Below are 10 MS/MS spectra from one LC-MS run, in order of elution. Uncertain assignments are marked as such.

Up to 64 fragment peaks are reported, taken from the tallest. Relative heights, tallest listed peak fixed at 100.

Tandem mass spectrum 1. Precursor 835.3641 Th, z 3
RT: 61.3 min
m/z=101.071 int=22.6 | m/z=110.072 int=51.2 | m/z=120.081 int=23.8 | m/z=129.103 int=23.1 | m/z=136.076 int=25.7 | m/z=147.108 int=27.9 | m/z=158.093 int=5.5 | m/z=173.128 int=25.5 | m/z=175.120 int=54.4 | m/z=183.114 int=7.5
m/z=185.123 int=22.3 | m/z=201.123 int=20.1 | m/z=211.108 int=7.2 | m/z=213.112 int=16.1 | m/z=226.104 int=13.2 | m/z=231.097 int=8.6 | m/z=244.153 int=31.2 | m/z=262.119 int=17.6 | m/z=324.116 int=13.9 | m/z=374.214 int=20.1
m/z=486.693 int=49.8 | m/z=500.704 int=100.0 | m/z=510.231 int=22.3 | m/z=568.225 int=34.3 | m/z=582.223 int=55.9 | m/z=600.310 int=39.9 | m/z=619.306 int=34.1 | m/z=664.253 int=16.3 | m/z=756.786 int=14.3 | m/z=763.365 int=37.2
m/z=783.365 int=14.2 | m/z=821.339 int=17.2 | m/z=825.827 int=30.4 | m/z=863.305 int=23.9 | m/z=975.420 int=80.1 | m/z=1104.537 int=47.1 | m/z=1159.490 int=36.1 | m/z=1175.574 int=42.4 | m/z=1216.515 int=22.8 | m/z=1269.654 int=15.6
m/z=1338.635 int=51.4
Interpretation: QRGDEQC[+45.9877]HYYAGGQVYPGEAAR picked at isotope +3 (0.90)
Peak labels: 101.071 = a1 | 110.072 = imm H | 136.076 = imm Y | 158.093 = y1-17 | 175.120 = y1 | 582.223 = b9^2 | 600.310 = y6 | 763.365 = y7 | 863.305 = b7 | 1104.537 = y11 | 1175.574 = y12 | 1338.635 = y13

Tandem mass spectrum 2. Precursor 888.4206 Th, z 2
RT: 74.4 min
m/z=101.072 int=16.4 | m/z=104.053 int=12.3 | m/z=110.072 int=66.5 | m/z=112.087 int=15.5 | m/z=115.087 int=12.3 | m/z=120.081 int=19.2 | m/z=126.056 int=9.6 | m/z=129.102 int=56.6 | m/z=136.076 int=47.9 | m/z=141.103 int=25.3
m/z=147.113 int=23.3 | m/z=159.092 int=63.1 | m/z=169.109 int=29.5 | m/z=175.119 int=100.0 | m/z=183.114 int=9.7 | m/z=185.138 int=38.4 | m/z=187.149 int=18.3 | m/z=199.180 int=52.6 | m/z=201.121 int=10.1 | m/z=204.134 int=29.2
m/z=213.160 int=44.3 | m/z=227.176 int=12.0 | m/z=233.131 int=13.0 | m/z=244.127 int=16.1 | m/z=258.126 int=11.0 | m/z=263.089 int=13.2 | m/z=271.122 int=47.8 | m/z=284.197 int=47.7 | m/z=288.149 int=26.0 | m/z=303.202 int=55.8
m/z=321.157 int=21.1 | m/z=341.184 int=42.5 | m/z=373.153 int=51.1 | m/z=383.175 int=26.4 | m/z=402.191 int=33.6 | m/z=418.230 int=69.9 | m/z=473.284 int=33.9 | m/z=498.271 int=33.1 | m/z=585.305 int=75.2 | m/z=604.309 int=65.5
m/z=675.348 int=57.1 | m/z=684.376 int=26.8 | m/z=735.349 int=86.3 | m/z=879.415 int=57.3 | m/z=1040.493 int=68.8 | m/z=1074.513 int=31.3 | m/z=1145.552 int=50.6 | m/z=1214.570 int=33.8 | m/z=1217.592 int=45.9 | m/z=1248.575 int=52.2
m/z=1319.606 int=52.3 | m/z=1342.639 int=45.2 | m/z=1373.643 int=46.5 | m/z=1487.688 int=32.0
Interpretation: MRNPAIQNDFSYYR picked at isotope +1 (0.75)
Peak labels: 101.072 = imm Q | 104.053 = imm M | 112.087 = imm R-17 | 120.081 = imm F | 136.076 = imm Y | 175.119 = y1 | 271.122 = b2-17 | 288.149 = b2 | 321.157 = y2-17 | 402.191 = b3 | 735.349 = y5 | 879.415 = parent-17^2 | 1040.493 = b9 | 1373.643 = y11 | 1487.688 = y12

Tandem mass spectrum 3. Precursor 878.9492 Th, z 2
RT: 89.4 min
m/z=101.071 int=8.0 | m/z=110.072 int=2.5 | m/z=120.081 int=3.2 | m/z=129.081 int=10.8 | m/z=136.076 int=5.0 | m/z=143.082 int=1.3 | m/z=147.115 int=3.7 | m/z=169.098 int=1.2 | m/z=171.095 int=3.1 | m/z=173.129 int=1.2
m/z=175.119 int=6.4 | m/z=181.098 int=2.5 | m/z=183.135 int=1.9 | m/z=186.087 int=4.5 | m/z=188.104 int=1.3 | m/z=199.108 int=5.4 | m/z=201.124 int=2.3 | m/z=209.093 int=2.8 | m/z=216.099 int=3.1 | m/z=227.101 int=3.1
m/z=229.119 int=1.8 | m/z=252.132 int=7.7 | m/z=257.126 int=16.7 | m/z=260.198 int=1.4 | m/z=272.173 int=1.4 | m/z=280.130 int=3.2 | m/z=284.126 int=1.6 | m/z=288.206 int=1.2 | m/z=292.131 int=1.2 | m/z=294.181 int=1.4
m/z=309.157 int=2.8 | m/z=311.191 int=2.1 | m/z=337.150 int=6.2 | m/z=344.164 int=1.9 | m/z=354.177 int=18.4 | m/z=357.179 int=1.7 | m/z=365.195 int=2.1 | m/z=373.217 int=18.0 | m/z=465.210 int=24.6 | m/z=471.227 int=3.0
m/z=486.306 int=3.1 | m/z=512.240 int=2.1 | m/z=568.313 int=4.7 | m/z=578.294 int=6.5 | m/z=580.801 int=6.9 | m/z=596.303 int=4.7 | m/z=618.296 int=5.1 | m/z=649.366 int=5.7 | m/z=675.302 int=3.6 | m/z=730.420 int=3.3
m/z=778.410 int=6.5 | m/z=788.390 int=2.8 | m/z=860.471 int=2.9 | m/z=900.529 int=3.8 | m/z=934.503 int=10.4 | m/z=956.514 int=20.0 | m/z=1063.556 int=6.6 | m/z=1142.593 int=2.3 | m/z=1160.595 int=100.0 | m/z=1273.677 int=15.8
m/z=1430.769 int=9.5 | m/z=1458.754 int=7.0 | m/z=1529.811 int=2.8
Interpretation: EPAGQLPEGVEYIPTR picked at isotope +1 (0.99)
Peak labels: 101.071 = imm Q | 136.076 = imm Y | 169.098 = int(PA) | 175.119 = y1 | 186.087 = int(GQ) | 199.108 = a2 | 201.124 = int(VE-28) | 209.093 = b2-18 | 227.101 = b2 | 229.119 = int(VE) | 257.126 = int(AGQ) | 280.130 = b3-18 | 284.126 = int(PEG) | 337.150 = b4-18 | 354.177 = int(PAGQ) | 373.217 = y3 | 465.210 = b5-18 | 486.306 = y4 | 568.313 = a6 | 578.294 = b6-18 | 580.801 = y10^2 | 596.303 = b6 | 649.366 = y5 | 675.302 = int(PEGVEY) | 778.410 = y6 | 934.503 = y8 | 1063.556 = y9 | 1142.593 = y10-18 | 1160.595 = y10 | 1273.677 = y11 | 1458.754 = y13 | 1529.811 = y14

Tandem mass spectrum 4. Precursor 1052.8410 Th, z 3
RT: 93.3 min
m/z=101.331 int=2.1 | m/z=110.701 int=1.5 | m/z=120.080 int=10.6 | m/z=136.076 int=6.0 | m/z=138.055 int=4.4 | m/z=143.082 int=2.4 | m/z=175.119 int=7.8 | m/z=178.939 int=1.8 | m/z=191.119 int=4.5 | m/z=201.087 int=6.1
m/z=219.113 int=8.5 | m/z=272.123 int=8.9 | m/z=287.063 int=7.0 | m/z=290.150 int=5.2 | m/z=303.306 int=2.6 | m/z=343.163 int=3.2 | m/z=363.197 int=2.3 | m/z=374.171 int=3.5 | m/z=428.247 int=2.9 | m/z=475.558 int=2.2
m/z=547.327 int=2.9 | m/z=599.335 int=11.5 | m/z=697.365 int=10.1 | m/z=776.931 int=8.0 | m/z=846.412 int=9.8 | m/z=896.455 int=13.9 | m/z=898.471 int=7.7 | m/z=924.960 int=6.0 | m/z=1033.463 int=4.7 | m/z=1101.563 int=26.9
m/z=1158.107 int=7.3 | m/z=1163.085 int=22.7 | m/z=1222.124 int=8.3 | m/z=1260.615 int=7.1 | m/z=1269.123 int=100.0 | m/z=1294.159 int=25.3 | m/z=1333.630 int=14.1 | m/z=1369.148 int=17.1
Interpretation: FAAEAEPDSGGAQEGGEPAFGSPGSLTRPPIR picked at isotope +1 (0.90)
Peak labels: 120.080 = imm F | 143.082 = int(AA) | 175.119 = y1 | 191.119 = a2 | 201.087 = int(AE) | 219.113 = b2 | 272.123 = int(AAE) | 290.150 = b3 | 343.163 = int(AAEA) | 547.327 = y10^2 | 776.931 = y15^2 | 898.471 = y18^2 | 1163.085 = y24^2 | 1260.615 = y26-17^2 | 1269.123 = y26^2 | 1333.630 = y27^2 | 1369.148 = y28^2

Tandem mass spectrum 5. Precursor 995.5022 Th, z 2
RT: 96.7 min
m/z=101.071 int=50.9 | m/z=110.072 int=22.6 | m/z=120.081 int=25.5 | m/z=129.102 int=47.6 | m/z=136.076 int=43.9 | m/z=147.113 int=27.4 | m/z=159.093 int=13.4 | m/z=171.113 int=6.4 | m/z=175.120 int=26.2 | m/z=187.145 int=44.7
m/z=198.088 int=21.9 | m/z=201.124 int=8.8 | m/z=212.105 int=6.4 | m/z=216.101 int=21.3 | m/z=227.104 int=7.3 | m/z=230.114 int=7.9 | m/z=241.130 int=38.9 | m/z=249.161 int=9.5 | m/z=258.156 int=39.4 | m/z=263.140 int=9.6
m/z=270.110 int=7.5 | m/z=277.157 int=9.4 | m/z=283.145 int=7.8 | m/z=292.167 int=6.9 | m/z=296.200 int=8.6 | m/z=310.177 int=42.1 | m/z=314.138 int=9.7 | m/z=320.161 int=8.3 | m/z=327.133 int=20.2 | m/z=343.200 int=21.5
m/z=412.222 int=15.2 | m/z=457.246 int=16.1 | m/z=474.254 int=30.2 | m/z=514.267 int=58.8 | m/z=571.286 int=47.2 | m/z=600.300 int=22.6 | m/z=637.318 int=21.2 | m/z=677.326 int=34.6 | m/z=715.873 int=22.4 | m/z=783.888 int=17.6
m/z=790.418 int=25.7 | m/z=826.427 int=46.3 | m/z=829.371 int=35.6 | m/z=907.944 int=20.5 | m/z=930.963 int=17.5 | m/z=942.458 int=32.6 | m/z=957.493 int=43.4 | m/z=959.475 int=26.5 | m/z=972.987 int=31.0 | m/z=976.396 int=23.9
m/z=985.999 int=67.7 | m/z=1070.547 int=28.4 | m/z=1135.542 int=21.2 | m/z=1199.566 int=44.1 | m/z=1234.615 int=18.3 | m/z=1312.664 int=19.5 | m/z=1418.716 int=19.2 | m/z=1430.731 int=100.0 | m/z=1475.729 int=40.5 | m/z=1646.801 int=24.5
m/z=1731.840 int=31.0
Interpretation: TRPTDEELKELYGFYK picked at isotope +1 (0.99)
Peak labels: 120.081 = imm F | 129.102 = y1-18 | 136.076 = imm Y | 147.113 = y1 | 241.130 = b2-17 | 249.161 = int(LY-28) | 258.156 = b2 | 277.157 = int(LY) | 292.167 = y2-18 | 310.177 = y2 | 457.246 = y3 | 514.267 = y4 | 571.286 = b5 | 600.300 = b10^2 | 677.326 = y5 | 790.418 = y6 | 829.371 = b7 | 942.458 = b8 | 985.999 = parent-18^2 | 1070.547 = b9 | 1312.664 = b11 | 1418.716 = y11 | 1475.729 = b12 | 1731.840 = y14

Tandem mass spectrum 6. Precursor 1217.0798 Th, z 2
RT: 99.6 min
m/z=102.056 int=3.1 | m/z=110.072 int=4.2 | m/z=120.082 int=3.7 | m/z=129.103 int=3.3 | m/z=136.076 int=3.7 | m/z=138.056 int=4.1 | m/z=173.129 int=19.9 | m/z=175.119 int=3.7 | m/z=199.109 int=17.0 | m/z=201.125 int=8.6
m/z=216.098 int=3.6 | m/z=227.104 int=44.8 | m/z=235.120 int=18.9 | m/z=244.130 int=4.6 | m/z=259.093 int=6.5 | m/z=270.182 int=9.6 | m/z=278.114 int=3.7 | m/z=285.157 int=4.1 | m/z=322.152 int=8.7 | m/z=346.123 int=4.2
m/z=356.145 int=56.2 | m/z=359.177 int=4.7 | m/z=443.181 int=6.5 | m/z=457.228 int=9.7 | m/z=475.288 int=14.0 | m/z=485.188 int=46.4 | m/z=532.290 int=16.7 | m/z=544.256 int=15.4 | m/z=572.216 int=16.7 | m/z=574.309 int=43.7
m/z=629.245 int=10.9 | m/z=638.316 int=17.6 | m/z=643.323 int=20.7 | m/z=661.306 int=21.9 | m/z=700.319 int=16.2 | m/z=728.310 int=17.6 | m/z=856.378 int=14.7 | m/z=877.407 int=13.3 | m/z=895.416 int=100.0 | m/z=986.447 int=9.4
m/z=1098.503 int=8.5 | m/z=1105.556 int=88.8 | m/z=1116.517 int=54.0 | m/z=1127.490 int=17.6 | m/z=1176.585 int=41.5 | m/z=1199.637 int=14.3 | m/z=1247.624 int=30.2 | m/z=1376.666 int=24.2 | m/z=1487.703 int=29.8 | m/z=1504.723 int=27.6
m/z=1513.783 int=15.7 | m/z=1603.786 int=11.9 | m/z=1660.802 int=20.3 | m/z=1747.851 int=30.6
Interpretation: SLPEEESGVQEAAPLPHSPTDEL picked at isotope +1 (0.99)
Peak labels: 102.056 = imm E | 110.072 = imm H | 173.129 = a2 | 199.109 = int(PT) | 201.125 = b2 | 227.104 = int(PE) | 235.120 = int(PH) | 244.130 = int(SGV) | 259.093 = int(EE) | 270.182 = a3 | 285.157 = int(GVQ) | 322.152 = int(PHS) | 346.123 = int(EES) | 356.145 = int(PEE) | 485.188 = int(PEEE) | 532.290 = int(PLPHS) | 572.216 = int(PEEES) | 629.245 = int(PEEESG) | 661.306 = y6 | 877.407 = y8-18 | 895.416 = y8 | 1105.556 = y10 | 1116.517 = y21^2 | 1176.585 = y11 | 1247.624 = y12 | 1376.666 = y13 | 1487.703 = y14-17 | 1504.723 = y14 | 1603.786 = y15 | 1660.802 = y16 | 1747.851 = y17

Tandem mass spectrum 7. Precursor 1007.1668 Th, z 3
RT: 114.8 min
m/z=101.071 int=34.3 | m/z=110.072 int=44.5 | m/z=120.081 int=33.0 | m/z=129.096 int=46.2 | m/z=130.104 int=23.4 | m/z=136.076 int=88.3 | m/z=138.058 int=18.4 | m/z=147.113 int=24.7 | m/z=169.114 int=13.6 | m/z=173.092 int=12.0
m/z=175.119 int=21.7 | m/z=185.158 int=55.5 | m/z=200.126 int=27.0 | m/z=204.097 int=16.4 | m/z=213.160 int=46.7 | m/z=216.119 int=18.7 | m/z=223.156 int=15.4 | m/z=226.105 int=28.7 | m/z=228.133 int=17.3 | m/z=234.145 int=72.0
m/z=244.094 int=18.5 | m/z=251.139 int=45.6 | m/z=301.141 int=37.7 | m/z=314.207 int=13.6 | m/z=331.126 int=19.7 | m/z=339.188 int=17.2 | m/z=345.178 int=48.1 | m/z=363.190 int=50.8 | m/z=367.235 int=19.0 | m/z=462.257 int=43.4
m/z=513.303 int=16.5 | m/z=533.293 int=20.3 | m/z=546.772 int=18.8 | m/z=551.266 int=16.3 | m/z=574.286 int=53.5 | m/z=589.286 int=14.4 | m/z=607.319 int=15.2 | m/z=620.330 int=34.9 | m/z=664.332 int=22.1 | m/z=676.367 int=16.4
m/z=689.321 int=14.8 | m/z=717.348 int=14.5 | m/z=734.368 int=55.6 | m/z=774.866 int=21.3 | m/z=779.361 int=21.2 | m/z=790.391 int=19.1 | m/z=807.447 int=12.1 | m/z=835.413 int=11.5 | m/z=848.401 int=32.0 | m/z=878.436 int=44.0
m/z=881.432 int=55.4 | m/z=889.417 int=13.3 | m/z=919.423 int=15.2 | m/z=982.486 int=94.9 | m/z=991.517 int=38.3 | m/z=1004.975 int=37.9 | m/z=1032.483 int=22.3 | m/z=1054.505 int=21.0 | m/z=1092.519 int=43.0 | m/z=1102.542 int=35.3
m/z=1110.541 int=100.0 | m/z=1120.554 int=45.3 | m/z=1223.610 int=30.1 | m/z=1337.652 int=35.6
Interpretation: VITAQYNSPAGLYSSENIQTFNSAVESK picked at isotope +1 (0.95)
Peak labels: 101.071 = imm Q | 120.081 = imm F | 136.076 = imm Y | 147.113 = y1 | 173.092 = y3-18^2 | 213.160 = b2 | 228.133 = int(NI) | 234.145 = y2 | 244.094 = int(EN) | 314.207 = b3 | 331.126 = int(SEN) | 345.178 = y3-18 | 363.190 = y3 | 367.235 = b4-18 | 462.257 = y4 | 513.303 = b5 | 533.293 = y5 | 546.772 = y10-18^2 | 620.330 = y6 | 676.367 = b6 | 717.348 = y7-17 | 734.368 = y7 | 881.432 = y8 | 982.486 = y9 | 1092.519 = y10-18 | 1102.542 = b11 | 1110.541 = y10 | 1223.610 = y11 | 1337.652 = y12

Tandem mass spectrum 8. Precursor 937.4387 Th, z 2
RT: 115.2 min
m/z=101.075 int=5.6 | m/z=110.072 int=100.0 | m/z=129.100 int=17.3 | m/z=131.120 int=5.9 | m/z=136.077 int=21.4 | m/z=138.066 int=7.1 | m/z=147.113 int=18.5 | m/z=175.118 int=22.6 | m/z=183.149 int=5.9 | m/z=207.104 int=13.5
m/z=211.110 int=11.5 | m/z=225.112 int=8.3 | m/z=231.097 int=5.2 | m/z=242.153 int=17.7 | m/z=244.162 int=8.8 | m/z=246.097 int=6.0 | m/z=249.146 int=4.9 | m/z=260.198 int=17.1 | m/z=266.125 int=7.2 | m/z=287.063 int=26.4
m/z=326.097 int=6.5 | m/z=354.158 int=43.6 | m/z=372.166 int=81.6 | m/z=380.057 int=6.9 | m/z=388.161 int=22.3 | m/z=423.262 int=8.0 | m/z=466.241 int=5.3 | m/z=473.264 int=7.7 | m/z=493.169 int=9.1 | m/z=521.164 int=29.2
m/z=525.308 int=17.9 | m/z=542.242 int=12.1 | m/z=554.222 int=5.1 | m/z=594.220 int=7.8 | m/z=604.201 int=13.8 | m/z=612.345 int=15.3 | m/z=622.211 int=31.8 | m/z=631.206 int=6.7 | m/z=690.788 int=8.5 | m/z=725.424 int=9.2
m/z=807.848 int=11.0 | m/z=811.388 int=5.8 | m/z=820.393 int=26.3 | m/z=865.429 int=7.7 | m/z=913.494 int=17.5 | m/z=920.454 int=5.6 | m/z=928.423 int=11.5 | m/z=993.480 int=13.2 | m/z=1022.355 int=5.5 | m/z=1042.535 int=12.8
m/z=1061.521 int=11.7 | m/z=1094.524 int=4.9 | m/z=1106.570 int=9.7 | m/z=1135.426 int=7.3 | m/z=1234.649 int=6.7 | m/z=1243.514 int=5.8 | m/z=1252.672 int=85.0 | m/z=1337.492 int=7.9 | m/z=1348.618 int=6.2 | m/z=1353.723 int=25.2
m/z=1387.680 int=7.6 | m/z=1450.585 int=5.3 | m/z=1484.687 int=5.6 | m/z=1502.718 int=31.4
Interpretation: SFHC[+45.9877]TPIEGMLSHQLK (0.99)
Peak labels: 110.072 = imm H | 147.113 = y1 | 260.198 = y2 | 266.125 = int(HQ) | 287.063 = int(HC[+45.9877]) | 354.158 = b3-18 | 372.166 = b3 | 466.241 = int(LSHQ) | 493.169 = a4 | 521.164 = b4 | 594.220 = a5 | 604.201 = b5-18 | 612.345 = y5 | 622.211 = b5 | 725.424 = y6 | 807.848 = b14^2 | 811.388 = y14-18^2 | 820.393 = y14^2 | 913.494 = y8 | 1042.535 = y9 | 1234.649 = y11-18 | 1252.672 = y11 | 1353.723 = y12 | 1502.718 = y13

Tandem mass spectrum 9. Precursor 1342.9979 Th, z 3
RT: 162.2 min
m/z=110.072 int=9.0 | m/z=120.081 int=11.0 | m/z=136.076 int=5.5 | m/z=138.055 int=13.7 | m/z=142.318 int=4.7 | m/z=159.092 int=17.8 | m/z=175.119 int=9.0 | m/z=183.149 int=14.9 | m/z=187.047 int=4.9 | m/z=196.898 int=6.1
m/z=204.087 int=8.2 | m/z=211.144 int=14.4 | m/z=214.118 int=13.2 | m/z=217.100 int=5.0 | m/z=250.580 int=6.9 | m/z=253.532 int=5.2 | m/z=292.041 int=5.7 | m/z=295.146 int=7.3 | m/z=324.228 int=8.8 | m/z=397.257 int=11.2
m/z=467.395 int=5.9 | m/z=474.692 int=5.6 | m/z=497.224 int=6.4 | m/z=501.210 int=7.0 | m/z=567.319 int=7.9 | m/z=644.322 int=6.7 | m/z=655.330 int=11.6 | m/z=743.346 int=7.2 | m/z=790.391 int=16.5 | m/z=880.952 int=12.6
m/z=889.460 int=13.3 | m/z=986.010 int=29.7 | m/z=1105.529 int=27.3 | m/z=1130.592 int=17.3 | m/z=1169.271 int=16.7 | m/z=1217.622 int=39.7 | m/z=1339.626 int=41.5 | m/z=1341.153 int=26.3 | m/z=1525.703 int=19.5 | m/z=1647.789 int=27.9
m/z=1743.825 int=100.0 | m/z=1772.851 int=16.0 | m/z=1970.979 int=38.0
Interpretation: VNPSQTHNNLYAWGQESGAPILTDDVSLQVFMDHLK picked at isotope +2 (0.90)
Peak labels: 110.072 = imm H | 120.081 = imm F | 136.076 = imm Y | 159.092 = imm W | 183.149 = int(PI-28) | 211.144 = int(PI) | 214.118 = b2 | 324.228 = int(PIL) | 397.257 = y3 | 655.330 = int(PILTDD) | 790.391 = y6 | 880.952 = y15^2 | 889.460 = y7 | 986.010 = y17^2 | 1105.529 = b10 | 1130.592 = y9 | 1217.622 = y10 | 1339.626 = b12 | 1525.703 = b13 | 1647.789 = y14 | 1743.825 = y15-17 | 1970.979 = y17

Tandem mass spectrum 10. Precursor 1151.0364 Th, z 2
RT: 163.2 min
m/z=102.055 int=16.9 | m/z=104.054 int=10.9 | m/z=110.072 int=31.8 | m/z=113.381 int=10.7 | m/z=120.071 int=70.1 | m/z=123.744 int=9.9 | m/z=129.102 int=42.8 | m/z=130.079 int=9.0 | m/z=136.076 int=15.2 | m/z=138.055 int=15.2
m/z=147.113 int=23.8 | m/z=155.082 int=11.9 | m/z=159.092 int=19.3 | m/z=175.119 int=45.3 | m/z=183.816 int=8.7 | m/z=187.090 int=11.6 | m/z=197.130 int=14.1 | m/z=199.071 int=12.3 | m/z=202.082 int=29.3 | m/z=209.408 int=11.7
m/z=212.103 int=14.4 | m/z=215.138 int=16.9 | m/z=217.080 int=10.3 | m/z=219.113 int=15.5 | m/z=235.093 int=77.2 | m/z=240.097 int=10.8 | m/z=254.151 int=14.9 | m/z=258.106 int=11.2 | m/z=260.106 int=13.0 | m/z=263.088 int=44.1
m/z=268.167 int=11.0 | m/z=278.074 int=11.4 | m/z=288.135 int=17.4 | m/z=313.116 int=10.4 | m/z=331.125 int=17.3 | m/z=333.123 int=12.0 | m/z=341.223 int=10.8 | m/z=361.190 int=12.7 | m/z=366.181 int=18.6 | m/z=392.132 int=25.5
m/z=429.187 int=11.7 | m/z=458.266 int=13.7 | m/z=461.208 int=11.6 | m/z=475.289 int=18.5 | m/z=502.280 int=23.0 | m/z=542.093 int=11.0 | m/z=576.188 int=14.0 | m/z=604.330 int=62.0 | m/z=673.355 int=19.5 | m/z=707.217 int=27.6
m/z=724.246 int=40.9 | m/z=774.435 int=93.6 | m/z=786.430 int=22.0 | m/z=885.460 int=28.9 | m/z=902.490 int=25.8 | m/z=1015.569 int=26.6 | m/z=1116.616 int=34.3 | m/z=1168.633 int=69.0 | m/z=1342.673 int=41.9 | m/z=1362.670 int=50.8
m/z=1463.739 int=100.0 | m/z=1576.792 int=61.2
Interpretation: C[+45.9877]IESNMLTDMTLQGIEQISK picked at isotope +1 (0.99)
Peak labels: 102.055 = imm E | 104.054 = imm M | 129.102 = y1-18 | 147.113 = y1 | 197.130 = int(LT-18) | 199.071 = int(ES-18) | 202.082 = int(SN) | 215.138 = int(LT) | 217.080 = int(ES) | 235.093 = a2 | 240.097 = int(EQ-18) | 258.106 = int(EQ) | 263.088 = b2 | 313.116 = int(ESN-18) | 331.125 = int(ESN) | 333.123 = int(SNM) | 392.132 = b3 | 458.266 = y4-17 | 461.208 = int(MLTD) | 475.289 = y4 | 604.330 = y5 | 707.217 = b6-17 | 724.246 = b6 | 774.435 = y7 | 885.460 = y8-17 | 902.490 = y8 | 1015.569 = y9 | 1116.616 = y10 | 1463.739 = y13

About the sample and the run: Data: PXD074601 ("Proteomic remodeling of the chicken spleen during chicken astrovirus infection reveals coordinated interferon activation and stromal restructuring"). Sample: Gallus gallus. Sample conditions: strain: specific-pathogen-free White Leghorn; material: spleen; time: 4 days post-infection. The proteins had been digested by trypsin. Note that the instrument was Q Exactive.